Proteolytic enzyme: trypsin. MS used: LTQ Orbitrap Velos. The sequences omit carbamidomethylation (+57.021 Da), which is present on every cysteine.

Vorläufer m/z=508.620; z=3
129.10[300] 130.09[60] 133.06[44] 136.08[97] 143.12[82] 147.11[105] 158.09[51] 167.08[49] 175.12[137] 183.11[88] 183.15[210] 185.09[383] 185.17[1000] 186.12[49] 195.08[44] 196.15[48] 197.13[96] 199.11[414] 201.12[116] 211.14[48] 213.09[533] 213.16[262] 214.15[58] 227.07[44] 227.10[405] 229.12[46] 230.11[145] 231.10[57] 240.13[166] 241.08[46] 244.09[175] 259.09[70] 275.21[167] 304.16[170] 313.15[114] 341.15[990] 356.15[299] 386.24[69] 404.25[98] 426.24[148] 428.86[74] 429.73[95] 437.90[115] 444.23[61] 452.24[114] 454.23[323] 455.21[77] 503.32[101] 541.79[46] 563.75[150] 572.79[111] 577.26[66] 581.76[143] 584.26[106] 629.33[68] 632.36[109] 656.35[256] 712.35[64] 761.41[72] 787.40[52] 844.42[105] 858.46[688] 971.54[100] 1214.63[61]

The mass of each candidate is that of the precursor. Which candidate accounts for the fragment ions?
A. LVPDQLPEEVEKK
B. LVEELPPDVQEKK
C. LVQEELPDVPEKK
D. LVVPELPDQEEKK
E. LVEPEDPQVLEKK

Candidate A.

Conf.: very strong, 99%
Peak labels: [(129.10, "y(1)-18"), (130.09, "y(1)-17"), (147.11, "y(1)"), (185.17, "a(2)"), (213.16, "b(2)"), (275.21, "y(2)"), (341.15, "internal PDQ"), (356.15, "internal PEE"), (386.24, "y(3)-18"), (404.25, "y(3)"), (429.73, "y(7)^2"), (437.90, "y(11)^3"), (454.23, "internal PDQL"), (455.21, "internal PEEV"), (503.32, "y(4)"), (541.79, "y(9)-17^2"), (584.26, "internal PEEVE"), (632.36, "y(5)"), (656.35, "y(11)^2"), (712.35, "internal PEEVEK"), (761.41, "y(6)"), (858.46, "y(7)"), (971.54, "y(8)"), (1214.63, "y(10)")]